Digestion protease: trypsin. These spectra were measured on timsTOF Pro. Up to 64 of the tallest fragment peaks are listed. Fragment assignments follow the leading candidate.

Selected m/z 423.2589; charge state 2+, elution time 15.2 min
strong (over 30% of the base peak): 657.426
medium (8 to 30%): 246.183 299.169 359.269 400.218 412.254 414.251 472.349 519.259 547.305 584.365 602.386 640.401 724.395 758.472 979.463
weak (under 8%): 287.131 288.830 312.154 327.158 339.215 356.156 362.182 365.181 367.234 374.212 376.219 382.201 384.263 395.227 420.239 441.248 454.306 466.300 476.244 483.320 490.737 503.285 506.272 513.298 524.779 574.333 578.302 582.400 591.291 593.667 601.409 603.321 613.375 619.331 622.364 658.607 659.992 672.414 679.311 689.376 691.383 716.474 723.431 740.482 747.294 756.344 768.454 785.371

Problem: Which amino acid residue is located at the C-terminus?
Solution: Lysine, K.

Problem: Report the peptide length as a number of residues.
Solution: Number of residues: 8.

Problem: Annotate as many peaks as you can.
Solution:
246.183 y2
359.269 y3
472.349 y4
657.426 y6
758.472 y7
640.401 y6-NH3
356.156 b4-H2O
414.251 parent-H2O(2+)
299.169 int(GQI)
400.218 int(TGQI)
412.254 int(GQII)

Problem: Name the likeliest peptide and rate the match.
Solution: STGQIIVK (0.99)

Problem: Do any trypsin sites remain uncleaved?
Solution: None present.

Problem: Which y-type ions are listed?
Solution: y2, y3, y4, y6 and y7.

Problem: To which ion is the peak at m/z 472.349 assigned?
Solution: m/z: 472.349 | Ion: y4 | Description: the last 4 residues (IIVK), charge 1+